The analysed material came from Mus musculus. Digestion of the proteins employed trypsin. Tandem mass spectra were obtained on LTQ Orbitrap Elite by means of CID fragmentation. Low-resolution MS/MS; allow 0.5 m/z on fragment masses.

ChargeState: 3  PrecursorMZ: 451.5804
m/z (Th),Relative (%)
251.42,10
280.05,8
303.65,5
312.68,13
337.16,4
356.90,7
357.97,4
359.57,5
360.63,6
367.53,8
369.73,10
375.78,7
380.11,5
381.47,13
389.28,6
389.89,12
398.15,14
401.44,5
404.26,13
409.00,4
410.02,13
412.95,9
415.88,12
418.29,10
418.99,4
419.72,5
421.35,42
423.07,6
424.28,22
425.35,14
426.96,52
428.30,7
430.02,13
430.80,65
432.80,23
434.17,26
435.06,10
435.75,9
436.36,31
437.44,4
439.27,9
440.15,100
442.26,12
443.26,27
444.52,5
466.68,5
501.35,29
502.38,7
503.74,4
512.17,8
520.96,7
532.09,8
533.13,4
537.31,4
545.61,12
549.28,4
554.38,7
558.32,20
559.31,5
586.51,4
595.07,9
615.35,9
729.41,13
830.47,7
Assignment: K(cam)THVTNNPGTVK
Probability correct: 0.25
Could also be: (cam)-KTHVTNNPGTVK (confidence 0.25); KTH(cam)VTNNPGTVK (confidence 0.25)
Observed mass: 1351.719 Da
Fragment ions (best match): 426.96 = b7^2, 501.35 = y5, 424.28 = b3, 404.26 = y4, 312.68 = b5^2, 729.41 = y7, 415.88 = y8^2, 251.42 = y5^2, 369.73 = b6^2, 595.07 = b11-H2O^2, 615.35 = y6, 554.38 = b10^2, 830.47 = y8, 502.38 = y5 iso1, 503.74 = b9^2